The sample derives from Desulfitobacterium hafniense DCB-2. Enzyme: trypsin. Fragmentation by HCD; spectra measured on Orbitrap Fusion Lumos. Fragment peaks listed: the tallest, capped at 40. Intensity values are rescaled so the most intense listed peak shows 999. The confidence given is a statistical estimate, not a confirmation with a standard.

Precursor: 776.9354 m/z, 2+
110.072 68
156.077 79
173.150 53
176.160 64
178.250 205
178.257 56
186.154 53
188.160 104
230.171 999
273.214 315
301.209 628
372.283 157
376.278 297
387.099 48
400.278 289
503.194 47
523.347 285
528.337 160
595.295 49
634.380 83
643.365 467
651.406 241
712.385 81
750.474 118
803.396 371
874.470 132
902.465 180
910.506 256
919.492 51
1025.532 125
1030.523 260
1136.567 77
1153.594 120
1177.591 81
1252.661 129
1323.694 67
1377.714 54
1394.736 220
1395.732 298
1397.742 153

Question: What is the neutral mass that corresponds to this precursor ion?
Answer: It comes to 1551.856 Da, via (m/z − 1.00728) × 2.

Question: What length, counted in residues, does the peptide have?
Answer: 9 residues long.

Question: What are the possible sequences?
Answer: (+229.16)-AVQDC(+57.02)VQFK(+229.16) (prob. 99%)

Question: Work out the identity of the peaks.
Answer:
230.171  intact tag
301.209  b1
643.365  b4
803.396  b5
273.214  a1
376.278  y1
400.278  b2
523.347  y2
1030.523  b7
910.506  y5
651.406  y3
902.465  b6
528.337  b3
372.283  a2
874.470  a6
1252.661  y8
1025.532  y6
1153.594  y7
750.474  y4
634.380  y3-17
1177.591  b8
1136.567  y7-17
503.194  int(VQDC(+57.02))

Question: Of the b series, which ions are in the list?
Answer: b1, b2, b3, b4, b5, b6, b7 and b8.